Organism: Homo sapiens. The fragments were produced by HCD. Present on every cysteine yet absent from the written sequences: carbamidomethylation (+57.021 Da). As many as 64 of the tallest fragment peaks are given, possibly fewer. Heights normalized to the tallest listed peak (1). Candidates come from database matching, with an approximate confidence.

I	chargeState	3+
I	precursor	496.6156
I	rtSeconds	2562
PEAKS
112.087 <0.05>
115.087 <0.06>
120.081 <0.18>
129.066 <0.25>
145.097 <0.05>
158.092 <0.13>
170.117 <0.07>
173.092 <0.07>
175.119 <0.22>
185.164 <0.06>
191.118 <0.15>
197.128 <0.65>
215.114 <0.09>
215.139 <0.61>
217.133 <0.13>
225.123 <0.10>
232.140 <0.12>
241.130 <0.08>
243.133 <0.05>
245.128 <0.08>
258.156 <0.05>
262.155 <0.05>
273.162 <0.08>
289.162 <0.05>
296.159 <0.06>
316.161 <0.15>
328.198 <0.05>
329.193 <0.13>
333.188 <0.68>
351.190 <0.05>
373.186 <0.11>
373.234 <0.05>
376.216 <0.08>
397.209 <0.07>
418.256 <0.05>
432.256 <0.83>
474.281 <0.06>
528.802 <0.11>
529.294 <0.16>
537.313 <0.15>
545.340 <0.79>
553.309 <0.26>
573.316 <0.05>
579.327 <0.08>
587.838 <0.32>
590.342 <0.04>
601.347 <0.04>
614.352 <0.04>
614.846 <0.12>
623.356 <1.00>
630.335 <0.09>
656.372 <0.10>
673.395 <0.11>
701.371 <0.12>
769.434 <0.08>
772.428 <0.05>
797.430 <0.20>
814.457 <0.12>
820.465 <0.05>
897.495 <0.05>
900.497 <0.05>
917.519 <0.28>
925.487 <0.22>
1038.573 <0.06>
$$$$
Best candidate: EIATRPFQLVTGR
Certainty: 99%
Modifications: none; Elemental formula: C66H110N20O19; Calculated monoisotopic mass: 1486.8256 Da; Precursor mass error: -0.4 ppm; Explained intensity: 75%; Cleavages seen: 11 of 12; Source protein: Alcohol dehydrogenase class-3 (ADH5, P11766); Protein positions: 300-312; Taxon: Homo sapiens
Fragment annotation:
mz,ion
112.087,immonium R-17
120.081,immonium F
145.097,AT-28 internal
158.092,y1-17
173.092,AT internal
175.119,y1
215.114,y2-17
215.139,a2
217.133,PF-28 internal
225.123,b2-18
232.140,y2
243.133,b2
245.128,PF internal
258.156,TR internal
296.159,b3-18
316.161,y3-17
328.198,y6-18^2+
329.193,ATR internal
333.188,y3
373.186,PFQ internal
397.209,b4-18
432.256,y4
537.313,y9^2+
545.340,y5
553.309,b5-18
579.327,y10-17^2+
587.838,y10^2+
614.352,y11-18^2+
614.846,y11-17^2+
623.356,y11^2+
656.372,y6-17
673.395,y6
797.430,b7-18
820.465,y7
900.497,y8-17
917.519,y8
925.487,b8-18
1038.573,b9-18